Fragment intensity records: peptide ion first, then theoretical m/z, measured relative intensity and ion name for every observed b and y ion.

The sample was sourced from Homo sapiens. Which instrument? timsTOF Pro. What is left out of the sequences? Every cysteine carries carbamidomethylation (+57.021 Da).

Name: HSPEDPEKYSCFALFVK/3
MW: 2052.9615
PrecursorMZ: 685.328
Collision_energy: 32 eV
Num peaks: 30
225.10 31 b2
226.10 10 b4++
246.18 5 y2
393.25 36 y3
451.19 25 b4
460.71 27 b8++
506.33 17 y4
542.24 42 b9++
566.22 100 b5
567.79 31 y9++
577.37 42 y5
585.76 34 b10++
631.83 34 y10++
663.27 11 b6
665.77 31 b11++
696.36 20 y11++
724.44 5 y6
744.88 66 y12++
774.82 37 b13++
792.32 21 b7
802.39 36 y13++
831.37 26 b14++
884.47 20 y7
904.90 16 b15++
915.44 49 y15++
920.41 18 b8
958.96 55 y16++
971.50 23 y8
1134.57 23 y9
1262.66 9 y10

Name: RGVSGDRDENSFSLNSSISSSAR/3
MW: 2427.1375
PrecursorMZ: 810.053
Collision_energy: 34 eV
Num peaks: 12
422.21 100 b8++
486.73 75 b9++
543.75 89 b10++
572.28 90 b6
587.27 27 b11++
707.37 56 y7
794.40 87 y8
928.94 48 y17++
961.45 100 b18++
1127.52 13 b22++
1136.53 66 y22++
1342.66 29 y13

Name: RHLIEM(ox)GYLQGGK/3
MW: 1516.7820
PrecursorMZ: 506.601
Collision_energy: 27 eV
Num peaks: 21
261.16 51 y3
294.17 35 b2
325.19 40 b5++
389.21 28 y4
398.71 66 b6++
407.25 100 b3
435.21 39 y8++
502.30 98 y5
520.34 67 b4
565.29 25 b9++
649.38 34 b5
657.83 51 b11++
665.36 7 y6
681.35 28 y12++
722.38 45 y7
796.41 29 b6
853.43 39 b7
869.42 28 y8
998.46 15 y9
1016.50 13 b8
1129.58 20 b9

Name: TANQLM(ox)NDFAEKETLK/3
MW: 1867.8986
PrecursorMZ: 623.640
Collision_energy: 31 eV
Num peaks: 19
287.14 79 b3
415.19 65 b4
483.27 81 y8++
490.29 30 y4
528.28 51 b5
597.80 100 y10++
618.38 67 y5
671.32 89 y11++
727.86 89 y12++
747.42 48 y6
791.89 36 y13++
805.36 60 b14++
818.46 33 y7
848.91 96 y14++
904.38 11 b8
965.53 57 y8
1080.56 47 y9
1194.60 11 y10
1341.64 24 y11

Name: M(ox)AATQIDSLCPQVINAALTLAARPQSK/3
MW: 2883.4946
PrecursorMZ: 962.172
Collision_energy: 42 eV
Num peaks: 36
219.08 35 b2
290.12 40 b3
391.16 100 b4
459.26 44 y4
486.29 31 y9++
519.22 53 b5
542.83 58 y10++
578.35 54 y11++
613.86 30 y12++
615.36 26 y5
632.31 84 b6
686.39 30 y6
727.43 32 y14++
747.33 39 b7
757.43 32 y7
834.37 27 b8
840.99 20 y16++
870.52 35 y8
889.52 42 y17++
947.45 41 b9
969.53 65 y18++
971.56 40 y9
1026.08 33 y19++
1069.59 17 y20++
1084.65 19 y10
1107.48 17 b10
1127.10 65 y21++
1155.68 15 y11
1183.65 25 y22++
1226.72 21 y12
1247.68 27 y23++
1298.20 29 y24++
1333.72 50 y25++
1340.76 15 y13
1369.24 27 y26++
1453.85 17 y14

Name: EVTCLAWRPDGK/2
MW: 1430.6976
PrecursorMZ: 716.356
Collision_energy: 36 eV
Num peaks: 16
229.12 73 b2
330.17 36 b3
416.21 96 y4
490.20 56 b4
572.32 81 y5
603.28 38 b5
674.32 17 b6
758.39 82 y6
829.43 100 y7
860.40 17 b7
942.52 47 y8
1016.50 7 b8
1102.55 33 y9
1203.59 6 y10
1228.58 84 b10
1285.60 35 b11

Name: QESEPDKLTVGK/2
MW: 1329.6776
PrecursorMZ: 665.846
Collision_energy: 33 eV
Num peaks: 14
204.13 65 y2
258.11 100 b2
303.20 41 y3
345.14 51 b3
404.25 64 y4
474.18 57 b4
517.33 47 y5
645.43 28 y6
686.26 28 b6
857.51 13 y8
986.55 39 y9
1028.49 9 b9
1073.58 9 y10
1184.58 10 b11

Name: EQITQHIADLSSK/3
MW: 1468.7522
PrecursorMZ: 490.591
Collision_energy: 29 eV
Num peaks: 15
234.14 24 y2
258.11 21 b2
321.18 28 y3
369.18 25 b6++
434.26 82 y4
435.74 74 y8++
549.29 77 y5
550.29 18 y10++
606.83 33 y11++
620.32 100 y6
662.33 12 b12++
733.41 32 y7
850.44 7 b7
870.47 41 y8
998.53 39 y9

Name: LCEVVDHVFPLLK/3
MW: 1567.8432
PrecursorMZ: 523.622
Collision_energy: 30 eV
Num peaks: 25
260.20 22 y2
274.12 29 b2
373.28 28 y3
403.16 5 b3
427.20 25 b7++
427.27 8 y7++
470.33 100 y4
476.73 25 b8++
484.78 16 y8++
502.23 12 b4
534.32 30 y9++
583.85 36 y10++
617.40 9 y5
648.37 21 y11++
716.33 4 b6
716.47 25 y6
728.39 19 y12++
853.39 4 b7
853.53 19 y7
952.46 16 b8
968.56 4 y8
1067.62 17 y9
1099.52 11 b9
1166.69 10 y10
1196.58 24 b10

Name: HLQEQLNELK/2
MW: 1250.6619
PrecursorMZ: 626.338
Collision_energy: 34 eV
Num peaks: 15
251.15 100 b2
260.20 30 y2
379.21 47 b3
503.28 49 y4
508.25 94 b4
616.37 29 y5
636.31 70 b5
744.43 18 y6
749.39 66 b6
863.44 21 b7
873.47 37 y7
992.48 42 b8
1001.53 38 y8
1105.56 20 b9
1114.61 34 y9

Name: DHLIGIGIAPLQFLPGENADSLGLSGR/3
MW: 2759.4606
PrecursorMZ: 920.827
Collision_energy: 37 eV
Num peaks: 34
232.14 48 y2
253.09 52 b2
319.17 8 y3
366.18 55 b3
410.24 38 b8++
432.26 34 y4
445.76 100 b9++
479.26 21 b4
489.28 46 y5
494.28 31 b10++
536.28 25 b5
550.83 45 b11++
614.86 59 b12++
636.81 66 y13++
649.37 32 b6
688.39 51 b13++
689.39 42 y7
693.35 31 y14++
706.39 17 b7
744.93 53 b14++
793.46 69 b15++
804.42 34 y8
819.47 44 b8
875.46 32 y9
890.51 95 b9
935.99 83 y18++
971.51 44 y19++
987.56 8 b10
989.50 61 y10
1100.65 33 b11
1221.66 40 b24++
1228.70 33 b12
1272.62 35 y13
1488.86 27 b14